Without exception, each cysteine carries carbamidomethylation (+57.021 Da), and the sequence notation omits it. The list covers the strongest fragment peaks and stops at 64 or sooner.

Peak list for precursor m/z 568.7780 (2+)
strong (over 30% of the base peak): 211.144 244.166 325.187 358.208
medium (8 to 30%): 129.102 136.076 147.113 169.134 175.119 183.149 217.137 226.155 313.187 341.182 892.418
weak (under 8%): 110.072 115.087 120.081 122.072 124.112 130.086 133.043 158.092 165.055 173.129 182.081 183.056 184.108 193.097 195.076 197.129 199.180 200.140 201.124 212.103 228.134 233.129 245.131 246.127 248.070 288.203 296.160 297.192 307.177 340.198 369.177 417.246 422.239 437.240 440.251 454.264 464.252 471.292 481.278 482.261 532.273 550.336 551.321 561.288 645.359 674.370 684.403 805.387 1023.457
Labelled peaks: [(892.418, "y7"), (217.137, "a2"), (175.119, "y1"), (288.203, "y2"), (645.359, "y5"), (417.246, "y3"), (1023.457, "y8"), (805.387, "y6"), (532.273, "y4"), (245.131, "b2"), (158.092, "y1-17"), (133.043, "immonium C(cam)")]
Likeliest peptide: LMSCLDELR [90%]
Modified residues: only the fixed ones
Calculated mass: 1135.5366 Da
Error: +4.3 ppm
Intensity explained: 15%
Backbone bonds with an ion: 8 of 8
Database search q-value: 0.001
Observed mass: 1135.541 Da

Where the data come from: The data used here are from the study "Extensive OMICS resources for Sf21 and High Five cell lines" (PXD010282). Organisms in this study: Spodoptera frugiperda and Trichoplusia ni. Conditions of this sample: strain: Sf21; material: cells; extract: tryptic peptides, high pH reversed-phase prefractionated; method: MaxQuant Andromeda peak list, HCD FTMS. The protease used was trypsin. These are deconvoluted peaks, so an ion of higher charge, the precursor included, can appear at its 1+ m/z.